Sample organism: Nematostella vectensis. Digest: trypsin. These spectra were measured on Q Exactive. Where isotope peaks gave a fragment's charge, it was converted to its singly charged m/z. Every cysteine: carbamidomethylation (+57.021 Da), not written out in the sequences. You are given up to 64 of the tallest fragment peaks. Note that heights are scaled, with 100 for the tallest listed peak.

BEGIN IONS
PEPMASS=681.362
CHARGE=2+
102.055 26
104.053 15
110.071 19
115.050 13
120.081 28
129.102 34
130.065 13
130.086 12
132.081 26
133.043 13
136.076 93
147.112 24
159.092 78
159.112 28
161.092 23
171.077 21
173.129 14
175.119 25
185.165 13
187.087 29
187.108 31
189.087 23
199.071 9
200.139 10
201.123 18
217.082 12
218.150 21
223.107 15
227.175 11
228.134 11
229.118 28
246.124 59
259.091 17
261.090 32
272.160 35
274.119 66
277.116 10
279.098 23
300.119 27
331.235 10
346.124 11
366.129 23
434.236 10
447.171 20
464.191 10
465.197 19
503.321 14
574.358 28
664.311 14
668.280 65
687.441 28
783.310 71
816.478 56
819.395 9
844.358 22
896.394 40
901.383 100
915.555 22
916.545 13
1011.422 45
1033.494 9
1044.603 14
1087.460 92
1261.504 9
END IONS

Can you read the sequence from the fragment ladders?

Given a precursor m/z of 681.362 and a charge of 2+, the neutral mass equals 1360.709 Da.

For the y series, read from the C-terminus and start from water plus a proton (19.018):
y1 147.112: +128.094 = K
y2 218.150: +71.038 = A
y3 331.235: +113.085 = L/I
y5 503.321: +172.086 = tentatively A + T, order unknown
y6 574.358: +71.037 = A
y7 687.441: +113.083 = L/I
y8 816.478: +129.037 = E
y9 915.555: +99.077 = V
y10 1044.603: +129.048 = E
What remains between the final y ion and the whole peptide (MH+)? 317.11 = tentatively M + W, order unknown

The b series is read from the N-terminus and starts from a proton (1.007):
b2 189.087: +188.080 = tentatively G + M, or S + T, order unknown
b4 447.171: +258.084 = possibly E + E

Across the two ladders, b 189.087 to the complement of y 1044.603: 129.03 = E

Together the steps give [gap 188.080]EEVELA[gap 172.086]LAK, with each open stretch written as its mass. I and L are not distinguished.

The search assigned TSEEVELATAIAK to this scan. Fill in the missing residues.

188.080: TS, 188.080 by calculation
172.086: TA, 172.085 by calculation
Total: 1360.709 Da calculated, 1360.709 Da from the precursor.

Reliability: confident, 99%
Peak annotations:
* 816.48 = y8
* 129.10 = y1-H2O
* 687.44 = y7
* 574.36 = y6
* 300.12 = b3-H2O
* 102.06 = Imm-E
* 147.11 = y1
* 189.09 = b2
* 161.09 = a2
* 915.56 = y9
* 218.15 = y2
* 171.08 = b2-H2O
* 447.17 = b4
* 201.12 = y2-NH3
* 503.32 = y5
* 1044.60 = y10
* 130.09 = y1-NH3
* 346.12 = internal SEE
* 331.24 = y3
* 200.14 = y2-H2O